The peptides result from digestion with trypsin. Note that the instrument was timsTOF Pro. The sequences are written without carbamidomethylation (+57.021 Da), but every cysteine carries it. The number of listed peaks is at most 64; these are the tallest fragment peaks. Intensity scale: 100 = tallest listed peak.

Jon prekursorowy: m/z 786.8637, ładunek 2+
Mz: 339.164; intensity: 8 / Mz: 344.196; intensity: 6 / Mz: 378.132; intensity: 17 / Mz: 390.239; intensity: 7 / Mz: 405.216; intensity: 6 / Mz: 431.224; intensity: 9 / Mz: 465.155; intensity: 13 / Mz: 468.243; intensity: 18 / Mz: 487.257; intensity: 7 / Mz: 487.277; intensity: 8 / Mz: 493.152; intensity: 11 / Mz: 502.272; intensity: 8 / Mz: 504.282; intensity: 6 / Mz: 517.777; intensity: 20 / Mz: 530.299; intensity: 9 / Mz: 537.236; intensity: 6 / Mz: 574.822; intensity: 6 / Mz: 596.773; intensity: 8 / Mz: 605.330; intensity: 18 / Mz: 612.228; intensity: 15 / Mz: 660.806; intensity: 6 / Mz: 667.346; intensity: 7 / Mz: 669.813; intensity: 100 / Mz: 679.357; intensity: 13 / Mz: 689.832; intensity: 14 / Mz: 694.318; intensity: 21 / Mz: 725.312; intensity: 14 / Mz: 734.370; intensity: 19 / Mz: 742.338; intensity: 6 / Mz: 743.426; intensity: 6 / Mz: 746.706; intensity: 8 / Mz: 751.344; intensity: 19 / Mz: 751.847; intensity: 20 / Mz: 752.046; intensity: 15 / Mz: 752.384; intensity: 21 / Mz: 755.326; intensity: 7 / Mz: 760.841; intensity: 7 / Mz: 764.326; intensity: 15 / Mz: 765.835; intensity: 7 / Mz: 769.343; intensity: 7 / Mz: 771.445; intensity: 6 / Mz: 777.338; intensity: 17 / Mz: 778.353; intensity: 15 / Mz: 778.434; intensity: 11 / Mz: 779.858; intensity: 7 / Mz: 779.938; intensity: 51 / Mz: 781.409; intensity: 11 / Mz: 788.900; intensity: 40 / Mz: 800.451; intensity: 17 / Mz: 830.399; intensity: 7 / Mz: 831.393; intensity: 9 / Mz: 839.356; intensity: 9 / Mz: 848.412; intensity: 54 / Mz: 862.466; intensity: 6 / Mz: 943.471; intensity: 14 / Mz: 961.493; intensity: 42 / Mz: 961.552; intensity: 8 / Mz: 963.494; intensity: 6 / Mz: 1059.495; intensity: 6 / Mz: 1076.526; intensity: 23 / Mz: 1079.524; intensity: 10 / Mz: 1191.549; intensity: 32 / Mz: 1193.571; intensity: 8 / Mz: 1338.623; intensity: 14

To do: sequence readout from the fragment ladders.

Precursor (2+) at m/z 786.8637: neutral mass 1571.713 Da.

From a start of water plus a proton (19.018), the y ions read from the C-terminal end:
y ion 390.239: +371.221 = a stretch of undetermined residues
y ion 504.282: +114.043 = N
y ion 605.330: +101.048 = T
y ion 734.370: +129.040 = E
y ion 848.412: +114.042 = N
y ion 961.493: +113.081 = L/I
y ion 1076.526: +115.033 = D
y ion 1191.549: +115.023 = D
y ion 1338.623: +147.074 = F
Going from the last y ion to the whole peptide (MH+): 234.10 = a gap, perhaps A + Y, or F + S, or H + P

b series | from N-terminus | start H+ (1.007):
b ion 612.228: +611.221 = a stretch of undetermined residues
b ion 725.312: +113.084 = L/I
b ion 839.356: +114.044 = N

Result: <gap 234.10>FDDLNETN<gap 371.221>, incomplete where a mass is shown. L = Leu or Ile.

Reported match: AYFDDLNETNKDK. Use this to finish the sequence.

- AY: calculated 234.100, observed 234.10
- KDK: calculated 371.217, observed 371.221
Calculated mass 1571.710 Da; observed 1571.713 Da.

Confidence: 0.99
Peak annotations: 669.813 = y11²⁺, 848.412 = y7, 961.493 = y8, 1191.549 = y10, 1076.526 = y9, 751.847 = y12²⁺+i, 734.370 = y6, 751.344 = y12²⁺, 605.330 = y5, 378.132 = int FDD, 778.353 = precursor-NH3²⁺, 612.228 = b5, 1338.623 = y11, 725.312 = b6, 943.471 = y8-H2O, 831.393 = y7-NH3, 839.356 = b7, 830.399 = y7-H2O, 487.257 = y4-NH3, 390.239 = y3, 742.338 = y12-H2O²⁺, 344.196 = int TNK, 504.282 = y4, 660.806 = y11-H2O²⁺, 1059.495 = y9-NH3